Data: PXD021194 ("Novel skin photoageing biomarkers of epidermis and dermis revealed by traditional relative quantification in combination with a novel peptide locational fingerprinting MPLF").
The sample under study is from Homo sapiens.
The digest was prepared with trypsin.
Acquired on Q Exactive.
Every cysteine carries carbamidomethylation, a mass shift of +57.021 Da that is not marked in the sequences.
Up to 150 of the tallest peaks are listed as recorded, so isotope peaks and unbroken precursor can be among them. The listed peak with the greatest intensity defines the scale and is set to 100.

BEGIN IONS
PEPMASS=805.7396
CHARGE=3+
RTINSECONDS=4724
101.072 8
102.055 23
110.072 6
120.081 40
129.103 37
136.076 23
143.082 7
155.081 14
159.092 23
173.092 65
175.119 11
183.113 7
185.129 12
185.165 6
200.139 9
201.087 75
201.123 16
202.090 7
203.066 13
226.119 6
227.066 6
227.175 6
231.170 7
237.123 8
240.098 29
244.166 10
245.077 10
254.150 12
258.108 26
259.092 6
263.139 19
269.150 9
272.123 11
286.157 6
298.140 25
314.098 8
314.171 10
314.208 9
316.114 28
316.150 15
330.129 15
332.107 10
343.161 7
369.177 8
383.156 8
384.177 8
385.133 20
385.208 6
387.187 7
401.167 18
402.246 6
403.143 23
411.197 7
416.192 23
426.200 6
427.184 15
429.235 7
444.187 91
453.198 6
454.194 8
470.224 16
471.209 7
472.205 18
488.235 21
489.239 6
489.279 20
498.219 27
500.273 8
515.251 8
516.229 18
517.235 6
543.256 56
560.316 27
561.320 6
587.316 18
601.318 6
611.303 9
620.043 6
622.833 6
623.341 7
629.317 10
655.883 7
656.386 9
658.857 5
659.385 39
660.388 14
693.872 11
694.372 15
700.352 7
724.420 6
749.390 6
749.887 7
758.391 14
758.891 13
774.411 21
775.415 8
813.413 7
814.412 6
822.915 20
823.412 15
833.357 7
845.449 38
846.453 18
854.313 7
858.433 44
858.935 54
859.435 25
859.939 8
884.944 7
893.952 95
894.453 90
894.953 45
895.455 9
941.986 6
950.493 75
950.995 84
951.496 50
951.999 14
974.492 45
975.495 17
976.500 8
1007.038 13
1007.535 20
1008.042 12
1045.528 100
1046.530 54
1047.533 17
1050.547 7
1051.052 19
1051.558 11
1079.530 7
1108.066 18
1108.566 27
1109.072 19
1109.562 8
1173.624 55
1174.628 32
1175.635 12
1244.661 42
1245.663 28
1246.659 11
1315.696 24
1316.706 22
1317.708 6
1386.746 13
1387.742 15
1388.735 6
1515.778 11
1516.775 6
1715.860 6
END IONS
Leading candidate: AEDSLLAAEEAAAKAEADVASLNR
Confidence: confident
Mods: none | Chemical formula: C100H167N29O40 | Calculated monoisotopic mass: 2414.1925 Da | Precursor mass error: +1.8 ppm | Intensity explained: 76% | Backbone bonds with an ion: 21 of 23 | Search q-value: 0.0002 | Protein's organism: Homo sapiens | Neutral mass: 2414.197 Da
What each peak is: 102.055 = immonium E | 143.082 = AA internal | 173.092 = a2 | 175.119 = y1 | 183.113 = SL-H2O internal | 185.129 = LA internal | 200.139 = AK internal | 201.087 = b2 | 201.123 = SL internal | 202.090 = b2+i | 203.066 = DS internal | 227.066 = ED-H2O internal | 227.175 = LL internal | 245.077 = ED internal | 259.092 = EE internal | 272.123 = AAE internal | 298.140 = DSL-H2O internal | 314.098 = EDS-H2O internal | 314.208 = SLL internal | 316.114 = b3 | 316.150 = DSL internal | 330.129 = AEE internal | 332.107 = EDS internal | 343.161 = EAAA internal | 385.133 = b4-H2O | 385.208 = LAAE internal | 401.167 = AAEE internal | 402.246 = y3 | 403.143 = b4 | 429.235 = DSLL internal | 488.235 = a5 | 489.239 = a5+i | 489.279 = y4 | 498.219 = b5-H2O | 516.229 = b5 | 517.235 = b5+i | 560.316 = y5 | 561.320 = y5+i | 587.316 = y11^2 | 601.318 = a6 | 611.303 = b6-H2O | 622.833 = y12^2 | 623.341 = y12^2+i | 629.317 = b6 | 659.385 = y6 | 660.388 = y6+i | 693.872 = y14^2 | 694.372 = y14^2+i | 700.352 = b7 | 749.390 = y15-H2O^2 | 749.887 = y15-NH3^2 | 758.391 = y15^2 | 758.891 = y15^2+i | 774.411 = y7 | 775.415 = y7+i | 822.915 = y16^2 | 823.412 = y16^2+i | 845.449 = y8 | 846.453 = y8+i | 858.433 = y17^2 | 858.935 = y17^2+i | 859.435 = y17^2+2i | 859.939 = y17^2+3i | 884.944 = y18-H2O^2 | 893.952 = y18^2 | 894.453 = y18^2+i | 894.953 = y18^2+2i | 895.455 = y18^2+3i | 941.986 = y19-NH3^2 | 950.493 = y19^2 | 950.995 = y19^2+i | 951.496 = y19^2+2i | 951.999 = y19^2+3i | 974.492 = y9 | 975.495 = y9+i | 976.500 = y9+2i | 1007.038 = y20^2 | 1007.535 = y20^2+i | 1008.042 = y20^2+2i | 1045.528 = y10 | 1046.530 = y10+i | 1047.533 = y10+2i | 1050.547 = y21^2 | 1108.066 = y22^2 | 1108.566 = y22^2+i | 1109.072 = y22^2+2i | 1173.624 = y11 | 1174.628 = y11+i | 1175.635 = y11+2i | 1244.661 = y12 | 1245.663 = y12+i | 1246.659 = y12+2i | 1315.696 = y13 | 1316.706 = y13+i | 1317.708 = y13+2i | 1386.746 = y14 | 1387.742 = y14+i | 1388.735 = y14+2i | 1515.778 = y15 | 1516.775 = y15+i | 1715.860 = y17